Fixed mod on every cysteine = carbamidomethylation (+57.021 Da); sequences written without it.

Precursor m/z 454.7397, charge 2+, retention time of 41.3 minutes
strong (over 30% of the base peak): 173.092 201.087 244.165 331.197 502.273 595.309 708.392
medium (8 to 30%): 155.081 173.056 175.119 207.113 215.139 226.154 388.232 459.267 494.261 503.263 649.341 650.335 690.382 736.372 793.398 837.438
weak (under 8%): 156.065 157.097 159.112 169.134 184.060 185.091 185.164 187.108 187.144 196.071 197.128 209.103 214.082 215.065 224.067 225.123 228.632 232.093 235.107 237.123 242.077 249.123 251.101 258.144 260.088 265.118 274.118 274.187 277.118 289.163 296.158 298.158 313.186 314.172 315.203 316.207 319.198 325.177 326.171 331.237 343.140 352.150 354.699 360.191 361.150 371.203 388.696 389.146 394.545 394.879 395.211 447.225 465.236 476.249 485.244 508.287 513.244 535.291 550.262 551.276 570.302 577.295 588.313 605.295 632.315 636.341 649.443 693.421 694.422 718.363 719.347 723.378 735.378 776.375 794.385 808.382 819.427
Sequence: AEITYSPK
ID confidence: very strong
Calculated mass: 907.4651 Da
Precursor mass error: -0.3 ppm
Share of listed intensity explained: 61%
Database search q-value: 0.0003
Cleavage: one end was not made by the enzyme
Order not fixed by the main ion series: P7-K8
Ions assigned:
* 157.10 = internal SP-CO
* 173.09 = a2
* 185.09 = internal SP
* 187.14 = internal IT-CO
* 197.13 = internal IT-H2O
* 201.09 = b2
* 215.14 = internal IT
* 226.15 = y2-H2O
* 237.12 = internal TY-CO
* 244.17 = y2
* 251.10 = internal YS
* 265.12 = internal TY
* 296.16 = b3-H2O
* 298.16 = y5++
* 313.19 = y3-H2O
* 314.17 = b3
* 331.20 = y3
* 352.15 = internal TYS
* 354.70 = y6++
* 465.24 = internal ITYS
* 476.25 = y4-H2O
* 494.26 = y4
* 577.30 = y5-H2O
* 595.31 = y5
* 690.38 = y6-H2O
* 708.39 = y6
* 819.43 = y7-H2O
* 837.44 = y7

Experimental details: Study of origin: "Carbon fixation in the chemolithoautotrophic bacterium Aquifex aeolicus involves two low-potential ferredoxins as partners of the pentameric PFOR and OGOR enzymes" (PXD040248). The origin of the sample is Aquifex aeolicus. The digest was prepared with trypsin. Acquired on Q Exactive with HCD.